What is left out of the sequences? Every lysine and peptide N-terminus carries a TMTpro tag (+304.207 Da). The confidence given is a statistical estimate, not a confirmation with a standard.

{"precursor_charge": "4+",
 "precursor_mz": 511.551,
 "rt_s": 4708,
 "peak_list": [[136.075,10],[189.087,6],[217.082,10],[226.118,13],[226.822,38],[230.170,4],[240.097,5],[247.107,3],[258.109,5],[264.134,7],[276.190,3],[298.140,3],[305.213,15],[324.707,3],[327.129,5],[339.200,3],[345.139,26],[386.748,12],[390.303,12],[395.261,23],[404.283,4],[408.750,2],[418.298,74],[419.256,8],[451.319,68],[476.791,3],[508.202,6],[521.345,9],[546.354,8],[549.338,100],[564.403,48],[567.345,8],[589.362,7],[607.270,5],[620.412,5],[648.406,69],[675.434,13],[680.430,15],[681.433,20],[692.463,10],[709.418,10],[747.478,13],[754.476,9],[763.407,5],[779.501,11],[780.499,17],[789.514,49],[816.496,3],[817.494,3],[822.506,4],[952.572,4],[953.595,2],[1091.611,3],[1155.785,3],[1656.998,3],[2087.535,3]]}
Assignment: LMVVSEQYPQLK
ID confidence: 99%
Molecular formula: C81[13C]14H157N17[15N]4O25S
Theoretical neutral mass: 2042.1731 Da
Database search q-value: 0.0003
Protein match: Probable lipoprotein (lemA, Q6MNN7)
Position in protein: 109-120
Protein's organism: Bdellovibrio bacteriovorus
Neutral mass: 2042.175 Da
Order taken from the database: S5-Q7
Fragment annotation: 136.08 -> imm. Y, 189.09 -> int. SE-CO, 217.08 -> int. SE, 226.12 -> int. PQ, 240.10 -> int. EQ-H2O, 258.11 -> int. EQ, 305.21 -> whole tag, 327.13 -> int. SEQ-H2O, 339.20 -> int. PQL, 345.14 -> int. SEQ, 386.75 -> y4-NH3^2, 390.30 -> a1, 395.26 -> y4^2, 418.30 -> b1, 451.32 -> y1, 476.79 -> y5^2, 508.20 -> int. SEQY, 521.35 -> a2, 549.34 -> b2, 564.40 -> y2, 620.41 -> a3, 648.41 -> b3, 675.43 -> y3-NH3, 692.46 -> y3, 747.48 -> b4, 789.51 -> y4, 816.50 -> b5-H2O, 817.49 -> b5-H2O+i, 952.57 -> y5, 1091.61 -> b7

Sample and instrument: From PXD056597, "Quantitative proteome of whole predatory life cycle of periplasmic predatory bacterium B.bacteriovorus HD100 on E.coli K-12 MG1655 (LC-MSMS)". Sample source (organism): Bdellovibrio bacteriovorus HD100. The proteins were cleaved with trypsin. Spectrometer: Orbitrap Fusion Lumos.